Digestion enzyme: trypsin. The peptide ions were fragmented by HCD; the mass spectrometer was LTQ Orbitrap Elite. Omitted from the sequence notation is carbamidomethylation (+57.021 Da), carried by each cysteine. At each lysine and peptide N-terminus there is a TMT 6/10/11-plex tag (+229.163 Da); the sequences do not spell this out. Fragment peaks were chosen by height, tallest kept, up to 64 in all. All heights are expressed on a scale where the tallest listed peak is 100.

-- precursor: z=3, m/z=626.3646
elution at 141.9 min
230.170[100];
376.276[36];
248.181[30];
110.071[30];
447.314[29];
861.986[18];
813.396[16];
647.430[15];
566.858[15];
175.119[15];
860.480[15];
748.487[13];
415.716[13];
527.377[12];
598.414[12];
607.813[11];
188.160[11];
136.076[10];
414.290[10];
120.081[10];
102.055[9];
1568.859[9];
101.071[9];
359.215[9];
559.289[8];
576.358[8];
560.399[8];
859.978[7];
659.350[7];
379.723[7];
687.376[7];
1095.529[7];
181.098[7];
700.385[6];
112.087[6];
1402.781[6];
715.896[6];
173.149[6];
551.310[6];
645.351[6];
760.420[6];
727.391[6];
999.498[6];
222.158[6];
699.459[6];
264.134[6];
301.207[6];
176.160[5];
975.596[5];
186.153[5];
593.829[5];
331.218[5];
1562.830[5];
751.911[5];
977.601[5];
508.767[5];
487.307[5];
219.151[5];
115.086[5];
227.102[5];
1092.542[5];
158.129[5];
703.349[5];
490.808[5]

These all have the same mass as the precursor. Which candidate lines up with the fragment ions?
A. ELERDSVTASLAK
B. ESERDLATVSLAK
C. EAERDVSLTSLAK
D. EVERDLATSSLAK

Answer: C
Matched ions (b and y): 7 for A, 7 for B, 11 for C and 7 for D.

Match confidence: confident, 99%
Peak annotations:
y1 376.276
y2 447.314
y3 560.399
y4 647.430
y5 748.487
b1 359.215
b3 559.289
b5++ 415.716
b7++ 508.767
b10++ 659.350
b11++ 715.896
b5-NH3 813.396
b7-NH3 999.498
a1 331.218
E immonium 102.055
R-NH3 immonium 112.087
tag ion 230.170